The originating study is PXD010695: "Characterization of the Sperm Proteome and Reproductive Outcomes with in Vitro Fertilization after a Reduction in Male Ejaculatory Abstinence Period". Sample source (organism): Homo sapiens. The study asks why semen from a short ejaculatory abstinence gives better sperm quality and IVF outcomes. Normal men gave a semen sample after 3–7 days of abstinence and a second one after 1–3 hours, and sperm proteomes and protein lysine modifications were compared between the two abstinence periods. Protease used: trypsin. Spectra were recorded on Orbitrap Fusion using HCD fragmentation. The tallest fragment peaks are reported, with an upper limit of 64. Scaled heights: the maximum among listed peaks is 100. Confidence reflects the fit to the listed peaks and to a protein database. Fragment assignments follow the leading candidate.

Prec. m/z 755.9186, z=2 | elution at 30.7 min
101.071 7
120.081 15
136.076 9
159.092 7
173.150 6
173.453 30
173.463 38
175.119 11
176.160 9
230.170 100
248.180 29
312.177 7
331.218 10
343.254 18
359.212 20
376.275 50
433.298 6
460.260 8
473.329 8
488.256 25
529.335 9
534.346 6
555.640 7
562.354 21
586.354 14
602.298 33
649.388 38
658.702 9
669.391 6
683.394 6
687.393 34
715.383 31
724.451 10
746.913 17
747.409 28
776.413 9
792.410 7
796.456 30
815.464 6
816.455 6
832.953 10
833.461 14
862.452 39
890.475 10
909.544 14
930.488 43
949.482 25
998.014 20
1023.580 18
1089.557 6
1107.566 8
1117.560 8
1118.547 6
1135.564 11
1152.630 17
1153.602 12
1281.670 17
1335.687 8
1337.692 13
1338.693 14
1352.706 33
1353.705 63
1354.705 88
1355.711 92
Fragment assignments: 120.081 [immonium F], 159.092 [immonium W], 230.170 [cleaved tag], 331.218 [a(1)], 359.212 [b(1)], 376.275 [y(1)], 460.260 [a(2)], 488.256 [b(2)], 562.354 [y(2)], 602.298 [b(3)], 649.388 [y(3)], 687.393 [a(4)], 715.383 [b(4)], 746.913 [parent-18^2+], 747.409 [parent-17^2+], 796.456 [y(4)], 862.452 [b(5)], 909.544 [y(5)], 949.482 [b(6)], 1023.580 [y(6)], 1107.566 [a(7)], 1117.560 [b(7)-18], 1118.547 [b(7)-17], 1135.564 [b(7)], 1152.630 [y(7)]
Best match: (tmt)-EENLFSWK(tmt)
Confidence: 99%
Error: -0.4 ppm
Bonds covered: 7 of 7
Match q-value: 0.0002
Neutral mass: 1509.823 Da
Stretches of unproven order: none